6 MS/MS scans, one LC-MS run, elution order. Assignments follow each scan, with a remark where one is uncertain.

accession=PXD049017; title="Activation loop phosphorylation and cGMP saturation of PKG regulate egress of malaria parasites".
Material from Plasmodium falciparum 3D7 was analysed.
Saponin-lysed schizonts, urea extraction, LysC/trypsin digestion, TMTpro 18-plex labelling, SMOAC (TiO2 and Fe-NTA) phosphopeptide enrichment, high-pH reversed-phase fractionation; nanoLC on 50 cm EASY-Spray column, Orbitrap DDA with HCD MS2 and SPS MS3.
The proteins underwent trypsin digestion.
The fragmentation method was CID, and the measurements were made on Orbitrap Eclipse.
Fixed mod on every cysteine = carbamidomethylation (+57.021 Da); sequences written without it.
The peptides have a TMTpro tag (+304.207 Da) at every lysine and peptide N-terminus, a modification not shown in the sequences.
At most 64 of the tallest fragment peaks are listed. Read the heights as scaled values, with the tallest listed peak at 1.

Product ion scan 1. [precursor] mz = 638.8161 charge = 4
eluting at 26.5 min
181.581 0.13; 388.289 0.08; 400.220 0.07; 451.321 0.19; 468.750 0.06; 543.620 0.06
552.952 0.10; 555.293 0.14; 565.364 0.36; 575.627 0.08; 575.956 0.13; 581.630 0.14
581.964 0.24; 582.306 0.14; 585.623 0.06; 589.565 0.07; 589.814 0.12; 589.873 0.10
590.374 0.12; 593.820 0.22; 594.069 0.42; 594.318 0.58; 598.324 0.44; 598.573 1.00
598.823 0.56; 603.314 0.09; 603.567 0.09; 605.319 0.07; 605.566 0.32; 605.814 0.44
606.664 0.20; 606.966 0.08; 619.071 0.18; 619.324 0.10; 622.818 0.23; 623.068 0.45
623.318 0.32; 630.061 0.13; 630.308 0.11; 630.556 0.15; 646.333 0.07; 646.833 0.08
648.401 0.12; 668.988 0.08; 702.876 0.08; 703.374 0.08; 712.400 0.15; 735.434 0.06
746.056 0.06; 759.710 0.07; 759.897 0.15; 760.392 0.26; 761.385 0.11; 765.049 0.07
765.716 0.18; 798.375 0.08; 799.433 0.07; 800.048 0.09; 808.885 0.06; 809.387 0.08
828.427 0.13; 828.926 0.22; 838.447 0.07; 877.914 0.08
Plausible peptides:
- TTTTERNNS(ph)INHSM(ox)NK: 45%
- TT(ph)TTERNNSINHSM(ox)NK: 20%
- T(ph)TTTERNNSINHSM(ox)NK: 15%
- TTT(ph)TERNNSINHSM(ox)NK: 10%
Too few site-determining ions to place the modification firmly.
Ions assigned, assuming the first:
p-CH4SO++++ 13C	623.068
y2	565.364
p-CH4SO++++ 13C2	623.318
b11-H3PO4++ 13C	760.392
p-CH4SO++++	622.818
b12-H3PO4++ 13C	828.926
y1	451.321
y3	712.400
b11-H3PO4++	759.897
b12-H3PO4++	828.427
y3-CH4SO	648.401
b8-NH3++	603.314
b10-H3PO4++ 13C	703.374
b10-H3PO4++	702.876
b11++ 13C	809.387
b9-H3PO4++ 13C	646.833
b5	838.447
y4++	400.220
y4	799.433
b9-H3PO4++	646.333
y5++	468.750
y4-CH4SO	735.434
b11++	808.885

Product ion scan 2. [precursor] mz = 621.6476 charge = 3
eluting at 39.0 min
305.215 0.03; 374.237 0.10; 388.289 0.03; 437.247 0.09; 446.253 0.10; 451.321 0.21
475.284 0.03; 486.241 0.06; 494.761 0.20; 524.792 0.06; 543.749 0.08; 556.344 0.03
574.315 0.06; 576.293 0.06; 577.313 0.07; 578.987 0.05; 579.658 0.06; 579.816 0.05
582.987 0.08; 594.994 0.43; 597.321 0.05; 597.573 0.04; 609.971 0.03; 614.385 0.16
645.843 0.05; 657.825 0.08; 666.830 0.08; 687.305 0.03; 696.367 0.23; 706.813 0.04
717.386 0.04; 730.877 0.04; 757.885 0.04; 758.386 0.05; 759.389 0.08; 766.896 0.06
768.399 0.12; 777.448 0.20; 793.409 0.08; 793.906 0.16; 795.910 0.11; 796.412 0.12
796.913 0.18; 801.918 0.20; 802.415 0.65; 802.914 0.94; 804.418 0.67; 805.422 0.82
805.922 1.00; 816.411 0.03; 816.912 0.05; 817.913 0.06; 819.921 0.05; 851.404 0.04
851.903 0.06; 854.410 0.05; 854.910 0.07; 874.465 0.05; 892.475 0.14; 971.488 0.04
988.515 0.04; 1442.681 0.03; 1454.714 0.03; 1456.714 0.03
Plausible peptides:
- S(ph)TNQRDYYK: 98%
Modified residues: phosphorylation on S1; Precursor error: -0.6 ppm; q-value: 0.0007
Ions assigned:
y8++	696.367
y1	451.321
b6-H3PO4++	494.761
y3	777.448
y2	614.385
y4	892.475
b5-H3PO4++	437.247
b6++	543.749
b8-H3PO4++	657.825
b5++	486.241
y5++	524.792
b7-H3PO4++	576.293
y4-H2O	874.465
y6-H2O++	579.816
y7++	645.843
b4-H3PO4	717.386
b6-H3PO4	988.515
b8++	706.813
b2-H3PO4	475.284
cleaved tag	305.215
b3	687.305

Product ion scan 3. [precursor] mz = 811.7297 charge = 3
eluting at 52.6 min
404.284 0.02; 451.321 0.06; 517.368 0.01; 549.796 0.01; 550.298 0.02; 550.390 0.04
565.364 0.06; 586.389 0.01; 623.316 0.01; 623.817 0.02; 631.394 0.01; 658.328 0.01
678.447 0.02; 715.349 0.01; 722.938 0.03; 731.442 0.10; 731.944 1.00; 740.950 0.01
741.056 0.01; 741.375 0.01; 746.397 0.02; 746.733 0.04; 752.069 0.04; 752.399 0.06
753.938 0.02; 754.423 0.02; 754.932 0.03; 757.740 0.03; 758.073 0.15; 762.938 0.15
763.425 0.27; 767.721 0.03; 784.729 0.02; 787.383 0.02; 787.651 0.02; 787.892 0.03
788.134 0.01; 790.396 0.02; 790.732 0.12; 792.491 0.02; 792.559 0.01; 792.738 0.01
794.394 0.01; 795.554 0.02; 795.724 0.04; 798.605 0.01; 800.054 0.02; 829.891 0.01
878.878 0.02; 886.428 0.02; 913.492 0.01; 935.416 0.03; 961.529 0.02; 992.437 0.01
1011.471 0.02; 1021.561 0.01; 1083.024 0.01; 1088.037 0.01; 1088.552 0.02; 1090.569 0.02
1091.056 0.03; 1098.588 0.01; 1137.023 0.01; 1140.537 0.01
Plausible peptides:
- VGINESGHM(ox)S(ph)NDNINK: 90%
Modified residues: oxidation on M9 and phosphorylation on S10; Precursor error: +0.8 ppm; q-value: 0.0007
Ions assigned:
y2	565.364
y1	451.321
y3	678.447
y4	792.491
p-CH4SO+++	790.396
b8++ 13C	550.298
b9++ 13C	623.817
b7	961.529
b1	404.284
b8	1098.588
b8++	549.796
b9++	623.316
y6	1021.561

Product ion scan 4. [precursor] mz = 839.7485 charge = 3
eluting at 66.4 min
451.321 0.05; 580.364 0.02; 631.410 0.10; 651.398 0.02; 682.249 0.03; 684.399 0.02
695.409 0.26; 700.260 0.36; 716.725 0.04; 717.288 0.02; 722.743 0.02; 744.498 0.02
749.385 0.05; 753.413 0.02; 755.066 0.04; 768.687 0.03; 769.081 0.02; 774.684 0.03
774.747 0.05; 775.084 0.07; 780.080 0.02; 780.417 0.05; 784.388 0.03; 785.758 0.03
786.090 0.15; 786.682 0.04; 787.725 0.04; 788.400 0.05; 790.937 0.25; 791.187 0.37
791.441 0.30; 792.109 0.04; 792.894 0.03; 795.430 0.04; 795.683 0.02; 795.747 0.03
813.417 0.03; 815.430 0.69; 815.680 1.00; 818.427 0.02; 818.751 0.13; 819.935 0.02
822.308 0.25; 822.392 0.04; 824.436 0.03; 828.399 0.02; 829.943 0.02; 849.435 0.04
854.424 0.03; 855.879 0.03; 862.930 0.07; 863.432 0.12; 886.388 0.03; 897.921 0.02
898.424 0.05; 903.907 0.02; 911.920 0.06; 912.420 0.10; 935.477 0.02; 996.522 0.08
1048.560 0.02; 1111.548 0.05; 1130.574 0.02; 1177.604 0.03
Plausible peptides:
- NNSSDLLENS(ph)NHIPM(ox)K: 90%
Modified residues: phosphorylation on S10 and oxidation on M15; Precursor error: +0.4 ppm; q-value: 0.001
Ions assigned:
y3	695.409
b13-H3PO4++ 13C	863.432
y3-CH4SO	631.410
b13++ 13C	912.420
b13-H3PO4++	862.930
b13++	911.920
y1	451.321
b5	822.392
b8	1177.604
b7	1048.560
b6	935.477
y4-CH4SO	744.498

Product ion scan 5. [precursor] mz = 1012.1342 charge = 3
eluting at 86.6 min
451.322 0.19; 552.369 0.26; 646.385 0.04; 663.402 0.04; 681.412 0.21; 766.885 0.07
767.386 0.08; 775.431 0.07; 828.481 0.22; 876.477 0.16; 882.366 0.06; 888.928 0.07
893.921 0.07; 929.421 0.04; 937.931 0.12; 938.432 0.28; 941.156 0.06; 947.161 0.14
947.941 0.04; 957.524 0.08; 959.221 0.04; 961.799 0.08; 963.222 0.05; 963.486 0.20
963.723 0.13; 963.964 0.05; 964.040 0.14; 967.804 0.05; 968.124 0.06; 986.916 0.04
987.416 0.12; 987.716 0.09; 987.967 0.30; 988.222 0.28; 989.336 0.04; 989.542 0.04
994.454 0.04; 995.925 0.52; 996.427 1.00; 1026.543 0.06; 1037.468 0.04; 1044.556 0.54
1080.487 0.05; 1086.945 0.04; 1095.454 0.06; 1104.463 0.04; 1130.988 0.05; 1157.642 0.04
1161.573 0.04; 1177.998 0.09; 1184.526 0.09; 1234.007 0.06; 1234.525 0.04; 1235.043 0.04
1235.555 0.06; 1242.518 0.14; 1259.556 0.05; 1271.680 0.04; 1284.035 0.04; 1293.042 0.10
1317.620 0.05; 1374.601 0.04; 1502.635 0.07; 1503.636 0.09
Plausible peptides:
- NINETS(ph)SENENM(ox)NISEFETK: 65%
- NINETSS(ph)ENENM(ox)NISEFETK: 30%
Too few site-determining ions to place the modification firmly.
Ions assigned, assuming the first:
y6	1044.556
y2	552.369
y4	828.481
y3	681.412
y1	451.322
b5	876.477
b8-NH3	1242.518
b10 13C	1503.636
y5	957.524
y10++ 13C	767.386
y10++	766.885
b4	775.431
b10	1502.635
y6-H2O	1026.543
b8	1259.556
y3-H2O	663.402
y8	1271.680
y7	1157.642
b3	646.385
b8-H3PO4	1161.573

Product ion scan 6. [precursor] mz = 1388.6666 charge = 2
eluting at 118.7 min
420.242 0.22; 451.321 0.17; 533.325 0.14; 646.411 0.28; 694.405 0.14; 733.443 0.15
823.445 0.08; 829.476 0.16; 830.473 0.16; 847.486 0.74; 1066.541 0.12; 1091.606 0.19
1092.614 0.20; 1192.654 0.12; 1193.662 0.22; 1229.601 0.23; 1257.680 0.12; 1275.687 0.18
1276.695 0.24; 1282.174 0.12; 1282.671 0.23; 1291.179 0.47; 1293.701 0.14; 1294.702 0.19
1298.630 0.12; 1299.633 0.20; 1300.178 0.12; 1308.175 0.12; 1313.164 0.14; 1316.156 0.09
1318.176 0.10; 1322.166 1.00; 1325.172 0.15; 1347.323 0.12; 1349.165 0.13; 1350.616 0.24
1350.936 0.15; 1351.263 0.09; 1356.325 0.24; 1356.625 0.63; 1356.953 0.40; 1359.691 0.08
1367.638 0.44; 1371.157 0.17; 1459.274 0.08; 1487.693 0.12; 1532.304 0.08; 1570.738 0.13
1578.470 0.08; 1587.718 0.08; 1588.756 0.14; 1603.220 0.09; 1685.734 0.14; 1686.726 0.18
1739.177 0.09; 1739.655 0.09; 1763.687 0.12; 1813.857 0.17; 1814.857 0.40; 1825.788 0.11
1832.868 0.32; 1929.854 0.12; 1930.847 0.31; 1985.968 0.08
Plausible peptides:
- DILSNPFTTSS(ph)YNEENEK: 90%
- DILSNPFTTS(ph)SYNEENEK: 5%
Too few site-determining ions to place the modification firmly.
Modified residues: phosphorylation on S11; Precursor error: +1.8 ppm
Ions assigned, assuming the first:
b5	847.486
b3	646.411
b9-H2O 13C	1276.695
y7	1229.601
b1	420.242
b7 13C	1092.614
b9 13C	1294.702
b7	1091.606
y11 13C	1686.726
b9-H2O	1275.687
y1	451.321
b5-H2O	829.476
b5-H2O 13C	830.473
b4	733.443
b9	1293.701
y11	1685.734
y3	694.405
b2	533.325
y13	1929.854
b8	1192.654
y6	1066.541
y8-H3PO4	1298.630
y4	823.445